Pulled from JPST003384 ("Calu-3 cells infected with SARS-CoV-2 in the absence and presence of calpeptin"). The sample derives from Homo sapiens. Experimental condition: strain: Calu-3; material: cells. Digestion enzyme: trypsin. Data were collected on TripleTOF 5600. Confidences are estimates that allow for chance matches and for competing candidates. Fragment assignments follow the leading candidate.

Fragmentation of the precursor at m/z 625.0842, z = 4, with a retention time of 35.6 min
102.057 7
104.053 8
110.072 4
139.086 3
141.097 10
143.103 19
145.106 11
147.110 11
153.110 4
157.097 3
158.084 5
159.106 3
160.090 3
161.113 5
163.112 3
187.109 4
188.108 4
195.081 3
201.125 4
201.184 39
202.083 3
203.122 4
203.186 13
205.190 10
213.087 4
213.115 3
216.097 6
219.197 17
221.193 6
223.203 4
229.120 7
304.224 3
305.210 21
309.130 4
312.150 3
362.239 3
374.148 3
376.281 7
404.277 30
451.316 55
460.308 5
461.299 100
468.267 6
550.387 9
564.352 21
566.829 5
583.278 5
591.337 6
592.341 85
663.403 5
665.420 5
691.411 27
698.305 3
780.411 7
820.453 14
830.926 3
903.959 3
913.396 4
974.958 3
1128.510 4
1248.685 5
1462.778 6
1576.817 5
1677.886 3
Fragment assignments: y1 = 451.316; y2 = 550.387; y3 = 665.420; y7^2 = 566.829; y10 = 1462.778; y11 = 1576.817; y12 = 1677.886; y13^2 = 903.959; b1 = 404.277; b2 = 461.299; b3 = 592.341; b4 = 691.411; b5 = 820.453; y11-NH3^2 = 780.411; y12-NH3^2 = 830.926; a1 = 376.281; a3 = 564.352; internal NS = 202.083; internal TN = 216.097; immonium M = 104.053; cleaved tag = 305.210
Best match: (itraq8)-VGMVETNSQDRPVDDVK(itraq8), probability 0.99
PTMs: an iTRAQ 8-plex tag on the N-terminus and an iTRAQ 8-plex tag on K17
Chemical formula: C91[13C]14H177N29[15N]2O36S
Calculated monoisotopic mass: 2496.3104 Da
Precursor error: -1.1 ppm
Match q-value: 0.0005
Source protein: Peptidyl-prolyl cis-trans isomerase-like 1 (PPIL1, Q9Y3C6)
Location: 142-158
Protein's organism: Homo sapiens
Measured neutral mass: 2496.308 Da
Residues whose order the peaks leave open: S8-D10, R11-D14